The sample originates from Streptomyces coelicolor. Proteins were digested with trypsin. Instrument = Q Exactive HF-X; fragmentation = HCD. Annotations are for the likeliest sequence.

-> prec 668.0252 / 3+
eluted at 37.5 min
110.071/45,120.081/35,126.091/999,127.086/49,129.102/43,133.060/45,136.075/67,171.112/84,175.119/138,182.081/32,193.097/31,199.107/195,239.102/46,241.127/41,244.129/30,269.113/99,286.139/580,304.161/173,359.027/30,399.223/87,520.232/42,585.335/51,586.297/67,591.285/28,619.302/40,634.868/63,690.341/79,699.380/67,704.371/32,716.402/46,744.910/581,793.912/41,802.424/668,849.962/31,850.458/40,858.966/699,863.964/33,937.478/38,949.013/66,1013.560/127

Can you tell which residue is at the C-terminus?
It is arginine (R).

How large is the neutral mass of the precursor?
2001.054 Da, the result of (m/z minus 1.00728) times 3.

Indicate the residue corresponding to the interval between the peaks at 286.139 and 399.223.
Spacing 113.084 -> leucine or isoleucine (L/I), residue mass 113.084.

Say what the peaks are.
y1: 175.119
y2: 304.161
y4: 520.232
y5: 619.302
y6: 690.341
y9: 1013.560
y10 2+: 585.335
y11 2+: 634.868
y12 2+: 716.402
y13 2+: 744.910
y14 2+: 802.424
y15 2+: 858.966
b2: 286.139
b3: 399.223
b15 2+: 849.962
y14-NH3 2+: 793.912
y15-NH3 2+: 850.458
b2-NH3: 269.113
internal-AV: 171.112
imm. K(ac)-NH3: 126.091
imm. Y: 136.075

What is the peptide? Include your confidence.
DK[Acetyl]LDGYVRPLIAVSEER (very strong, 99%)

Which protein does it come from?
Fructose-bisphosphate aldolase (fba, Q9X8R6), residues 100 to 116.

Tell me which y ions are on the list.
y1, y2, y4, y5, y6, y9, y10, y11, y12, y13, y14 and y15.